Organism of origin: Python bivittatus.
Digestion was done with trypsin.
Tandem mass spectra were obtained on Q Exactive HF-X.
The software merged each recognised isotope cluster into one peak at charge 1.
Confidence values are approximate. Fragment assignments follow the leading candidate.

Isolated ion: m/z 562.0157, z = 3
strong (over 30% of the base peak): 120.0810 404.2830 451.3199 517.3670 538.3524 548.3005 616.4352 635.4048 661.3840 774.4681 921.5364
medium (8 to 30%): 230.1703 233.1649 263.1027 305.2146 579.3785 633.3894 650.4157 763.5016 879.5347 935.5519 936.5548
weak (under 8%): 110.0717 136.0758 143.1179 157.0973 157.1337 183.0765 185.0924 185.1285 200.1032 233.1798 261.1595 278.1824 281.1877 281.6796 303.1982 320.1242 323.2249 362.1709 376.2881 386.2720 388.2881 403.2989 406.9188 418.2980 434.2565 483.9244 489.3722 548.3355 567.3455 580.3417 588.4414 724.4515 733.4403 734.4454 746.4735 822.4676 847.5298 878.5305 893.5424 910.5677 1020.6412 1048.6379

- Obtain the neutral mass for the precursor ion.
  First m/z − 1.00728, then × 3: 1683.025 Da.

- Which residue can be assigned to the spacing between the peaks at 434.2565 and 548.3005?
  Observed 114.0440, residue mass 114.0429, matched to asparagine (N).

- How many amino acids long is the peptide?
  9 residues long.

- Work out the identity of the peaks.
  y_1 = 451.3199, y_2 = 579.3785, y_3 = 650.4157, y_4 = 763.5016, y_5 = 910.5677, b_1 = 434.2565, b_2 = 548.3005, b_3 = 661.3840, b_4 = 774.4681, b_5 = 921.5364, y_2-NH3 2+ = 281.6796, y_4-NH3 = 746.4735, y_5-NH3 = 893.5424, a_3 = 633.3894, int LA-CO = 157.1337, int LA = 185.1285, int AQ = 200.1032, int LF-CO = 233.1649, int LF = 261.1595, F immonium = 120.0810, whole tag = 305.2146

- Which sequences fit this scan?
    (tmtpro)-ENLLFLAQK(tmtpro): 0.99

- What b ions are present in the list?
  b1, b2, b3, b4 and b5.

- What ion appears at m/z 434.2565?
  Identity of m/z 434.2565: b_1 - the first residue (E), charge 1+.

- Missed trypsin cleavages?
  Missed cleavages: none.

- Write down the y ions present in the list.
  y1, y2, y3, y4 and y5.